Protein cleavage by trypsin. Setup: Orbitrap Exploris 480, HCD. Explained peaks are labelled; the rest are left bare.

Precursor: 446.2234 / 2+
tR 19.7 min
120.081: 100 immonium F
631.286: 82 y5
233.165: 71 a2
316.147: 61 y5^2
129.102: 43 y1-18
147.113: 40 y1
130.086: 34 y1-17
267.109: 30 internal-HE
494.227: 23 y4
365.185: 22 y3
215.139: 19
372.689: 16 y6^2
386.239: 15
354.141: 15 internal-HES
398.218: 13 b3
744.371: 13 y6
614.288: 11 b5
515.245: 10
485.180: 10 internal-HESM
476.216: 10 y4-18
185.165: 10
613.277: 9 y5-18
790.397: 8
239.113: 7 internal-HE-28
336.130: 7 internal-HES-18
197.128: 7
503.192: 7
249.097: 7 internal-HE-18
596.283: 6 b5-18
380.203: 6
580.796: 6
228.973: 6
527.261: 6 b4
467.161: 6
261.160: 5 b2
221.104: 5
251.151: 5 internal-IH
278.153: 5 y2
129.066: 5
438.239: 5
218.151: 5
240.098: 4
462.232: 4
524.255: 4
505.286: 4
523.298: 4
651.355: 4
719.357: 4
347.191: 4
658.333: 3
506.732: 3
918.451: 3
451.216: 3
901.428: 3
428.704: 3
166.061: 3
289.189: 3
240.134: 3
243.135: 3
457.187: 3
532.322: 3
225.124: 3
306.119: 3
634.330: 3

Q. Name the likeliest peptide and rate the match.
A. FIHESMK [firm]